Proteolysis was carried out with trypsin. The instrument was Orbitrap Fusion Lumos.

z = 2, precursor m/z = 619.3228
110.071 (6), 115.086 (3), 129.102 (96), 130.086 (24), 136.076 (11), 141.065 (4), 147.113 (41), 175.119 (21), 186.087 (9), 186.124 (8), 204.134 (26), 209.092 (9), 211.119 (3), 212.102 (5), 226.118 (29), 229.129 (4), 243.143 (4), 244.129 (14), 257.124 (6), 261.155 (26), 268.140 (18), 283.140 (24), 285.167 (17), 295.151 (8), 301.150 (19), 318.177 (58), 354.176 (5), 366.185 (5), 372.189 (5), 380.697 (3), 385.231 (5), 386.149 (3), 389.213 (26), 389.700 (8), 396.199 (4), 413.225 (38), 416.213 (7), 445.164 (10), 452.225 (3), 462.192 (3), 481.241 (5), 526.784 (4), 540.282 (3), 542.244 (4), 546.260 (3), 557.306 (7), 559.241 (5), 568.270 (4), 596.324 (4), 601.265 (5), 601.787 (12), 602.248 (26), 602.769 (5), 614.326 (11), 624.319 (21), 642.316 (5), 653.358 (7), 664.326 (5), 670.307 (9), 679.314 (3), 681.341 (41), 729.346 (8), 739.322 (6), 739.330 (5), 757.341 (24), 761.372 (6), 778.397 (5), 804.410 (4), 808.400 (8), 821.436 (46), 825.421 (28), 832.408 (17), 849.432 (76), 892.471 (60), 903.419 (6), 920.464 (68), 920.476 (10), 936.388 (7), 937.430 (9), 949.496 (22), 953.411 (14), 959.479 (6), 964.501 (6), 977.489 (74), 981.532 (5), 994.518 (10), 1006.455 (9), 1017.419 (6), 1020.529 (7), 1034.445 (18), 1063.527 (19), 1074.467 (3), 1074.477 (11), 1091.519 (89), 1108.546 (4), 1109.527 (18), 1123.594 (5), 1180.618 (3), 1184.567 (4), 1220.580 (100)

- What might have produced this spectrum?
  GGAARPNGPAAGNK (0.99)

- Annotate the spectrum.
  y1-H2O	129.102
b10	849.432
b12	977.489
b11	920.464
a11	892.471
y3	318.177
a10	821.436
y1	147.113
b8	681.341
b5	413.225
GPA internal	226.118
y9	825.421
y4	389.213
y2	261.155
y1-NH3	130.086
a12	949.496
b7	624.319
y3-NH3	301.150
b10-NH3	832.408
y2-NH3	244.129
y7	614.326
b3	186.087
b9^2+	389.700
y9-NH3	808.400
y6	557.306
b10-H2O^2+	416.213
b4	257.124
b9-NH3	761.372
y10-NH3	964.501
b12-H2O	959.479
y12	1123.594
y4-NH3	372.189
a5	385.231
PN internal	212.102
b9	778.397
a4	229.129
b5-NH3	396.199
a7	596.324
y2-H2O	243.143
y11^2+	526.784
y6-NH3	540.282
y13	1180.618
b11-NH3^2+	452.225
b9-H2O^2+	380.697